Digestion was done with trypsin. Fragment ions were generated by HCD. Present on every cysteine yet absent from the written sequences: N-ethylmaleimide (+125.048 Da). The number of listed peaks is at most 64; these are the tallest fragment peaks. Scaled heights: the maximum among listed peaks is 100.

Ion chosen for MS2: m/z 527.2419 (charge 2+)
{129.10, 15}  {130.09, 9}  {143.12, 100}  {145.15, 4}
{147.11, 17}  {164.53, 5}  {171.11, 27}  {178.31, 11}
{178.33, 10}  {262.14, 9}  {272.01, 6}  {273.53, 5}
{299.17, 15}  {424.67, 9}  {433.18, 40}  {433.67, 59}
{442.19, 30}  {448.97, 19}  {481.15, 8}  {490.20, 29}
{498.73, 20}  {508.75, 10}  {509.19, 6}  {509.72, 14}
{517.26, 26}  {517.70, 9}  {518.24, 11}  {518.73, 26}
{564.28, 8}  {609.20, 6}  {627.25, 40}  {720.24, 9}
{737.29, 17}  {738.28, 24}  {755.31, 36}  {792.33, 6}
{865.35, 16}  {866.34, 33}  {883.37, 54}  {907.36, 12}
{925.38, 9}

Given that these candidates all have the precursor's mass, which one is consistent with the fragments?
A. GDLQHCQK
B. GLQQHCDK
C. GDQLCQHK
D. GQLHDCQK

Answer B: GLQQHCDK. Matches among the b and y ions: 3 for A, 12 for B, 3 for C and 5 for D.

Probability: 99%
Fragment matches:
y1-H2O 129.10
y1-NH3 130.09
a2 143.12
y1 147.11
b2 171.11
y2 262.14
b3 299.17
y6-H2O^2 433.18
y6-NH3^2 433.67
y6^2 442.19
HCD internal 481.15
y3 490.20
y7^2 498.73
p-H2O^2 518.24
p-NH3^2 518.73
b5 564.28
QHCD internal 609.20
y4 627.25
y5-H2O 737.29
y5-NH3 738.28
y5 755.31
b6 792.33
y6-H2O 865.35
y6-NH3 866.34
y6 883.37
b7 907.36